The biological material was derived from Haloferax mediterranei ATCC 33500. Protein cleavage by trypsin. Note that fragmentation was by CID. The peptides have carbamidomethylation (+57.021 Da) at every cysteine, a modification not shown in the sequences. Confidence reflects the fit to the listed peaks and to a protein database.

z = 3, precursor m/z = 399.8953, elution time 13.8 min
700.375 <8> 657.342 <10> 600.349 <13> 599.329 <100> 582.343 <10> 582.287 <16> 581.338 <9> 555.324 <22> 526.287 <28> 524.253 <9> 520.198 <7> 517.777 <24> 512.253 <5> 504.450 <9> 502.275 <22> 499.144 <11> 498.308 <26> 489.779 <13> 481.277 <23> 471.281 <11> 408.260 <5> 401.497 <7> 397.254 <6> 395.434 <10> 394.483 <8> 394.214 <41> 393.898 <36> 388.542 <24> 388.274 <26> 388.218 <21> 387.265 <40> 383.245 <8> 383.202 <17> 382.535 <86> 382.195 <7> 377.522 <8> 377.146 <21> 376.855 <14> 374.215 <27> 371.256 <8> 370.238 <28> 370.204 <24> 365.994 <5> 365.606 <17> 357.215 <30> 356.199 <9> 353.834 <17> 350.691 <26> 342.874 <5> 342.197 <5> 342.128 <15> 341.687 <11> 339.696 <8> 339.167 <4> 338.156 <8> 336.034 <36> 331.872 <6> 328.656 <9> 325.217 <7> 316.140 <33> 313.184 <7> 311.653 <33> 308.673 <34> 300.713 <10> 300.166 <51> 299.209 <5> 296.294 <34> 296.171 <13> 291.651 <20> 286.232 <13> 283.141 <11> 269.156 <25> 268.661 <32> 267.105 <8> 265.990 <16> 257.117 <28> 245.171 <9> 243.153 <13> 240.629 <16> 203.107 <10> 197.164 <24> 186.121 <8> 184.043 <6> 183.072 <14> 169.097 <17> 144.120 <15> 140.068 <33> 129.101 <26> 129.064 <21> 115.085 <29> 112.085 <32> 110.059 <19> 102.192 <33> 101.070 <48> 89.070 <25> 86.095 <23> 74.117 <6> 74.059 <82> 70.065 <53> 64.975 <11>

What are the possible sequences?
KGLAQTPQQAR
Certainty: 0.99

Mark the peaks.
70.065 immonium P
74.059 immonium T
86.095 immonium L/I
101.070 immonium Q
169.097 b2-NH3
186.121 b2
291.651 y5-NH3^2+
299.209 b3
300.166 y5^2+
339.696 b7-H2O^2+
341.687 y6-H2O^2+
350.691 y6^2+
374.215 y3
393.898 precursor-H2O^3+
394.214 precursor-NH3^3+
481.277 b5-NH3
498.308 b5
502.275 y4
526.287 y10-H2O^2+
581.338 b6-H2O
599.329 y5
700.375 y6

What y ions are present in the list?
y3, y4, y5 and y6.

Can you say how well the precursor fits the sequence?
m/z (calc) = 399.8948; error = +1.3 ppm.